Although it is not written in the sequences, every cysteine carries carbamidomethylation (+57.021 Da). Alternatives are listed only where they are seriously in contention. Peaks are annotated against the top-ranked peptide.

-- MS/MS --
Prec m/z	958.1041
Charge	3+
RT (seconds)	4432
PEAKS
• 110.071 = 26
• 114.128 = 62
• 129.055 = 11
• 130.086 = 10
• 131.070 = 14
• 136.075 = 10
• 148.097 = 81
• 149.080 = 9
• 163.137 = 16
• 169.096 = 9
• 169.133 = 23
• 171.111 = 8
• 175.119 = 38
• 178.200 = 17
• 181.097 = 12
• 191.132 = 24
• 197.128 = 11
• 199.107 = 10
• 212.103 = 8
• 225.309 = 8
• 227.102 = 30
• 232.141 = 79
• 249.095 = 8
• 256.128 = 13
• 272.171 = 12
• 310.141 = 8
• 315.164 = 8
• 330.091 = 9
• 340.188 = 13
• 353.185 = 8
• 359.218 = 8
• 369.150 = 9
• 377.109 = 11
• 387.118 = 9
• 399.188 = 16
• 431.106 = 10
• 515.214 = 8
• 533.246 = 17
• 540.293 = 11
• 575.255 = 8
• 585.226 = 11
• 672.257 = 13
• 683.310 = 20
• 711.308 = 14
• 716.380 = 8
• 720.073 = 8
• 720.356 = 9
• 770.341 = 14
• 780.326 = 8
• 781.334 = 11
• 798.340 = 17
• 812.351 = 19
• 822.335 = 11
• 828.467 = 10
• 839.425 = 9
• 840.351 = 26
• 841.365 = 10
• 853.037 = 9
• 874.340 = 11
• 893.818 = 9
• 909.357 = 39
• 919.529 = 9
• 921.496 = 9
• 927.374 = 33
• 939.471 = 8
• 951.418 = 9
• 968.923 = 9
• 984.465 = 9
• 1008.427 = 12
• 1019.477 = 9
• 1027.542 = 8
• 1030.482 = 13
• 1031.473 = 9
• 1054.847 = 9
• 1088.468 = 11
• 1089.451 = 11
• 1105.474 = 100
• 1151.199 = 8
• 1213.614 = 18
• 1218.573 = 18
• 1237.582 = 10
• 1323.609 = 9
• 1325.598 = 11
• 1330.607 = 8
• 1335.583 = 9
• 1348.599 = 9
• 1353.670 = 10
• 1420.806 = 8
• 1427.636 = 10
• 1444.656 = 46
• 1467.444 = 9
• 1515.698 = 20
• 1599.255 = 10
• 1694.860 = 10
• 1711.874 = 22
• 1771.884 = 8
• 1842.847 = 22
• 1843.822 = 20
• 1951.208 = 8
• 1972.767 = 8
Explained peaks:
175.119  y(1) +R
232.141  y(2) +G
533.246  y(4) +WD
822.335  y(6) +CE
909.357  y(7) +S
1008.427  y(8) +V
1105.474  y(9) +P
1218.573  y(10) +L
1444.656  y(12) +PE
1515.698  y(13) +A
1842.847  y(16) +PTE
191.132  b(2) +(+32.06)-AS
359.218  b(4) +PA
1030.482  b(11)
1088.468  y(9)-NH3
1427.636  y(12)-NH3
163.137  a(2)
256.128  internal-SPA
340.188  internal-PEL
399.188  internal-PTEA
110.071  imm. H
Top hit: (+32.06)-ASPASSSSGHEPTEAPELPVSCEWDGR
Match probability: 0.90
Other contenders: nothing close
Modifications: a deuterated dimethyl label on the N-terminus | Chemical formula: C120H178[2H]4N34O46S | Precursor error: -0.5 ppm | Bond coverage: 13 of 26 | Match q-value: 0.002 | Taxon: Mus musculus | Precursor neutral mass: 2871.290 Da | Stretches of unproven order: A1-S2, P3-A4, S5-E11, P12-E14, P16-E17, C22-E23, W24-D25

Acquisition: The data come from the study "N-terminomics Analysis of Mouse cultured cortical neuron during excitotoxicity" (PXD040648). The sample was obtained from Mus musculus. Sample details: strain: C57BL/6; material: primary cortical neurons (embryonic, 7 days in vitro); medium: neurobasal medium with B27; extract: N-terminal peptide enrichment (TAILS); fraction: fraction 1. The proteins had been digested by trypsin. Fragmentation: HCD; instrument: LTQ Orbitrap.